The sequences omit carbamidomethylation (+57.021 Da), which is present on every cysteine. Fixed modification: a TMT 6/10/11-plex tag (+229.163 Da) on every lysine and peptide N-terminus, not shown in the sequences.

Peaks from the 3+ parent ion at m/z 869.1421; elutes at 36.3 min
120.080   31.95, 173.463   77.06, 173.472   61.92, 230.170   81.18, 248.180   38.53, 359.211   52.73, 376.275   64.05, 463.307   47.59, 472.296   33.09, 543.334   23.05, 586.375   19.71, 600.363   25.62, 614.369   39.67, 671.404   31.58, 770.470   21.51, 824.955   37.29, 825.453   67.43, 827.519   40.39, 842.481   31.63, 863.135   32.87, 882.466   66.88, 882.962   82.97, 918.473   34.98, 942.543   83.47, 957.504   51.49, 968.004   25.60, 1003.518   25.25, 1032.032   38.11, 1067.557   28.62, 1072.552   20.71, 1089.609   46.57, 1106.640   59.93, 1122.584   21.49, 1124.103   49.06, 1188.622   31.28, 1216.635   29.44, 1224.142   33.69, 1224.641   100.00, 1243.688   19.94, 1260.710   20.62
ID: no confident match
Neutral mass: 2604.404 Da

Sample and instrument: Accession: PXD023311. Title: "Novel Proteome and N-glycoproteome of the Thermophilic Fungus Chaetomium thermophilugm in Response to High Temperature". The sample was taken from Thermochaetoides thermophila. The peptides result from digestion with trypsin. The instrument in this experiment was Q Exactive Plus; ions were fragmented by HCD.